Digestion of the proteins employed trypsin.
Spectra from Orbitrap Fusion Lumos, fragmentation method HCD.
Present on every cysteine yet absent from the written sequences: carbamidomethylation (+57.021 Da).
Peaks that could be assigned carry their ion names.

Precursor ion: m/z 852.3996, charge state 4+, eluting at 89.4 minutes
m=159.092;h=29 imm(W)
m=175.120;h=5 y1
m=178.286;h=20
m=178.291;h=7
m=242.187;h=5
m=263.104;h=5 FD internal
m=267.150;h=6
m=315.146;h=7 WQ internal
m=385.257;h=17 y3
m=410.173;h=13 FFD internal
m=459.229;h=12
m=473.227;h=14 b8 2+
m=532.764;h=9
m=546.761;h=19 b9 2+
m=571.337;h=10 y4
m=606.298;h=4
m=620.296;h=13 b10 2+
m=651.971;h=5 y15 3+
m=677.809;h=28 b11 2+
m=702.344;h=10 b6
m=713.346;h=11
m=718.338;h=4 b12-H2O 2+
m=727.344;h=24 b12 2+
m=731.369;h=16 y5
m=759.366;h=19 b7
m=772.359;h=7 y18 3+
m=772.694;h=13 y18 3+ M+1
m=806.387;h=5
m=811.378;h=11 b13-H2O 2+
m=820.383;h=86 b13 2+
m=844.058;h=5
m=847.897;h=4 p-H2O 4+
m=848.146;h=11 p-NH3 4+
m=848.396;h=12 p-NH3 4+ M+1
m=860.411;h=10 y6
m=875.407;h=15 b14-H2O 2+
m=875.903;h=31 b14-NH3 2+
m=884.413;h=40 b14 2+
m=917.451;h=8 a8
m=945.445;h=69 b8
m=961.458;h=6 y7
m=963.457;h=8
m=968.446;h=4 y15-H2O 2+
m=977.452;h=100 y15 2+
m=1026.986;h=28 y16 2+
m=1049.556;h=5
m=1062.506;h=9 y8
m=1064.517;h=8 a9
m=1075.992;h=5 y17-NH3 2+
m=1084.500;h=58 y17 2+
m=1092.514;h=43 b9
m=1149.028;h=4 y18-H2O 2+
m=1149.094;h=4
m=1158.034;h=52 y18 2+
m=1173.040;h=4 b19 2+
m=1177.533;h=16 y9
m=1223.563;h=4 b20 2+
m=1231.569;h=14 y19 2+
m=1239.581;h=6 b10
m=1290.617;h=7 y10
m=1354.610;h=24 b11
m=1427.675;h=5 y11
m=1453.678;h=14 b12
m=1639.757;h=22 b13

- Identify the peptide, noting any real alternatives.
  LRTESDGWFFDVWQPDHIDTTECWPLR - very strong

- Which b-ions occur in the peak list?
  b6, b7, b8, b9, b10, b11, b12, b13, b14, b19 and b20.

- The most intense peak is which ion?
  The ion observed at m/z 977.452 is y15 2+. It represents the last 15 residues (WQPDHIDTTECWPLR), charge 2+.